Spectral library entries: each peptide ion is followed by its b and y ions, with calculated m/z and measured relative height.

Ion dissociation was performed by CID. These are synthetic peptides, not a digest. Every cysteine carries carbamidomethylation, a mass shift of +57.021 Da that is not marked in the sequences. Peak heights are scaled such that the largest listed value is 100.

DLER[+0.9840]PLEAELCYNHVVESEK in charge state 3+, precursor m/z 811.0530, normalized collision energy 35
358.16 (8) "b3"
515.25 (5) "b4"
689.33 (2) "y11^2+"
753.85 (3) "y12^2+"
789.37 (15) "y13^2+"
802.87 (1) "b13^2+"
853.89 (3) "y14^2+"
854.43 (5) "b7"
910.43 (3) "y15^2+"
958.96 (100) "y16^2+"
1037.50 (26) "y17^2+"
1102.02 (16) "y18^2+"
1143.02 (1) "b19^2+"

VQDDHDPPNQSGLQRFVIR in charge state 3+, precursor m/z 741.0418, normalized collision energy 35
534.34 (1) "y4"
595.25 (5) "b5"
602.35 (2) "y10^2+"
659.37 (4) "y11^2+"
690.44 (1) "y5"
702.31 (7) "b13^2+"
707.90 (8) "y12^2+"
710.27 (33) "b6"
756.43 (100) "y13^2+"
807.33 (1) "b7"
813.94 (5) "y14^2+"
882.47 (6) "y15^2+"
917.93 (1) "b16^2+"
939.98 (4) "y16^2+"
967.46 (2) "b17^2+"
988.61 (2) "y8"
997.50 (12) "y17^2+"
1024.00 (4) "b18^2+"

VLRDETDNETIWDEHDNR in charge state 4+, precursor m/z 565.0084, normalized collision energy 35
175.12 (1) "y1"
185.13 (6) "b3^2+"
213.16 (3) "b2"
242.65 (2) "b4^2+"
271.13 (3) "y4^2+"
289.16 (10) "y2"
324.47 (1) "y7^3+"
335.65 (10) "y5^2+"
357.69 (6) "b6^2+"
362.17 (4) "y8^3+"
369.26 (3) "b3"
393.16 (7) "y6^2+"
395.85 (3) "y9^3+"
404.19 (2) "y3"
415.21 (23) "b7^2+"
438.86 (3) "y10^3+"
472.23 (25) "b8^2+"
476.88 (12) "y11^3+"
484.29 (9) "b4"
486.20 (65) "y7^2+"
515.22 (14) "y12^3+"
536.75 (34) "b9^2+"
541.25 (27) "y4"
542.74 (57) "y8^2+"
548.90 (36) "y13^3+"
587.27 (15) "b10^2+"
591.92 (5) "y14^3+"
593.27 (100) "y9^2+"
613.33 (9) "b5"
618.61 (8) "b15^3+"
630.26 (8) "y15^3+"
643.81 (13) "b11^2+"
657.79 (23) "y10^2+"
670.29 (12) "y5"
682.29 (24) "y16^3+"
694.97 (9) "b17^3+"
714.38 (41) "b6"
719.99 (12) "y17^3+"
736.85 (3) "b12^2+"
772.32 (15) "y12^2+"
785.32 (10) "y6"
794.37 (7) "b13^2+"
822.85 (3) "y13^2+"
829.41 (11) "b7"
887.37 (2) "y14^2+"
927.42 (3) "b15^2+"
943.45 (5) "b8"
944.88 (5) "y15^2+"
971.40 (2) "y7"
984.93 (1) "b16^2+"
1072.49 (1) "b9"
1173.54 (1) "b10"

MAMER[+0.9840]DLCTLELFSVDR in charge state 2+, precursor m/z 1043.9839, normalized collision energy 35
334.13 (2) "b3"
389.21 (9) "y3"
463.17 (11) "b4"
476.25 (93) "y4"
489.77 (1) "y8^2+"
620.25 (7) "b5"
623.31 (81) "y5"
735.28 (9) "b6"
736.40 (91) "y6"
806.36 (2) "b13^2+"
812.90 (6) "y13^2+"
848.36 (13) "b7"
865.44 (97) "y7"
877.42 (8) "y14^2+"
942.95 (8) "y15^2+"
978.53 (39) "y8"
1008.39 (9) "b8"
1079.57 (64) "y9"
1109.44 (5) "b9"
1222.53 (22) "b10"
1239.60 (100) "y10"
1351.57 (24) "b11"
1352.69 (56) "y11"
1464.65 (23) "b12"
1467.71 (72) "y12"
1611.72 (29) "b13"
1624.80 (11) "y13"
1698.75 (4) "b14"
1753.84 (3) "y14"
1797.82 (3) "b15"
1912.85 (3) "b16"

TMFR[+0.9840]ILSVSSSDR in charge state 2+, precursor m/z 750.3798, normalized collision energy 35
233.10 (2) "b2"
290.15 (2) "y2"
377.18 (6) "y3"
380.16 (4) "b3"
464.21 (33) "y4"
475.26 (1) "b8^2+"
537.25 (7) "b4"
551.24 (100) "y5"
560.80 (2) "y10^2+"
605.81 (5) "b11^2+"
634.34 (34) "y11^2+"
650.33 (36) "b5"
699.86 (2) "y12^2+"
737.34 (65) "y7"
763.42 (9) "b6"
850.45 (58) "b7"
949.52 (22) "b8"
963.51 (31) "y9"
1036.55 (11) "b9"
1120.60 (7) "y10"
1123.58 (1) "b10"
1267.66 (6) "y11"
1325.64 (2) "b12"

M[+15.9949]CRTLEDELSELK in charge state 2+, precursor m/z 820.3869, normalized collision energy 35
260.20 (23) "y2"
308.07 (3) "b2"
389.24 (5) "y3"
461.69 (5) "b7^2+"
464.17 (4) "b3"
476.27 (28) "y4"
481.74 (2) "y8^2+"
526.21 (14) "b8^2+"
538.28 (2) "y9^2+"
565.22 (3) "b4"
582.75 (18) "b9^2+"
589.36 (30) "y5"
626.27 (9) "b10^2+"
666.85 (6) "y11^2+"
678.31 (12) "b5"
690.79 (20) "b11^2+"
718.40 (94) "y6"
746.87 (16) "y12^2+"
807.35 (32) "b6"
833.43 (21) "y7"
922.38 (100) "b7"
962.47 (9) "y8"
1051.42 (54) "b8"
1075.55 (6) "y9"
1164.50 (45) "b9"
1176.60 (19) "y10"
1251.53 (12) "b10"
1332.70 (4) "y11"
1380.58 (90) "b11"
1493.66 (42) "b12"

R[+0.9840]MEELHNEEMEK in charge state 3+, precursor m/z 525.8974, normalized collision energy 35
390.17 (7) "y6^2+"
407.20 (3) "y3"
458.70 (6) "y7^2+"
515.24 (33) "y8^2+"
520.73 (100) "b8^2+"
536.24 (2) "y4"
547.22 (2) "b4"
579.76 (11) "y9^2+"
585.25 (1) "b9^2+"
644.28 (47) "y10^2+"
650.77 (1) "b10^2+"
665.28 (2) "y5"
709.80 (29) "y11^2+"
715.29 (2) "b11^2+"
779.32 (9) "y6"

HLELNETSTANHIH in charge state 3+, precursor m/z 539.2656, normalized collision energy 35
156.08 (7) "y1"
251.15 (30) "b2"
260.63 (4) "y4^2+"
269.16 (9) "y2"
296.15 (9) "y5^2+"
304.16 (3) "b5^2+"
346.68 (22) "y6^2+"
368.68 (28) "b6^2+"
380.19 (13) "b3"
390.19 (27) "y7^2+"
406.22 (9) "y3"
419.21 (59) "b7^2+"
440.72 (35) "y8^2+"
462.72 (49) "b8^2+"
493.28 (24) "b4"
505.24 (12) "y9^2+"
513.25 (27) "b9^2+"
520.26 (71) "y4"
548.77 (6) "b10^2+"
562.26 (5) "y10^2+"
591.30 (51) "y5"
605.79 (2) "b11^2+"
607.32 (33) "b5"
618.80 (9) "y11^2+"
674.32 (55) "b12^2+"
683.32 (42) "y12^2+"
692.35 (56) "y6"
730.86 (55) "b13^2+"
736.36 (71) "b6"
739.87 (19) "y13^2+"
779.38 (100) "y7"
837.41 (24) "b7"
880.43 (16) "y8"
924.44 (9) "b8"
1009.47 (4) "y9"
1025.49 (2) "b9"
1210.57 (5) "b11"

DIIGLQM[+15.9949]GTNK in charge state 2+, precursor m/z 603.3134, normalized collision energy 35
229.12 (20) "b2"
261.16 (5) "y2"
342.20 (18) "b3"
362.20 (2) "y3"
399.22 (13) "b4"
419.22 (11) "y4"
432.72 (4) "y8^2+"
489.26 (100) "y9^2+"
512.31 (33) "b5"
545.80 (6) "y10^2+"
566.26 (19) "y5"
640.37 (4) "b6"
694.32 (29) "y6"
787.40 (13) "b7"
807.40 (10) "y7"
844.42 (2) "b8"
864.42 (91) "y8"
945.47 (8) "b9"
977.51 (13) "y9"
1059.51 (10) "b10"

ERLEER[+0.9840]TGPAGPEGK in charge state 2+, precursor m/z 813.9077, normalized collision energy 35
286.15 (9) "b2"
333.18 (2) "y3"
356.68 (1) "y8^2+"
399.24 (7) "b3"
430.23 (47) "y4"
487.25 (93) "y5"
528.28 (53) "b4"
550.27 (1) "y11^2+"
558.29 (8) "y6"
599.30 (2) "b11^2+"
655.34 (73) "y7"
657.32 (62) "b5"
671.34 (1) "y13^2+"
712.36 (100) "y8"
740.85 (23) "b14^2+"
749.39 (64) "y14^2+"
915.45 (30) "b7"
970.50 (30) "y10"
972.47 (27) "b8"
1069.53 (5) "b9"
1099.54 (21) "y11"
1140.56 (64) "b10"
1197.59 (33) "b11"
1294.64 (2) "b12"
1341.66 (9) "y13"
1423.68 (45) "b13"
1480.70 (10) "b14"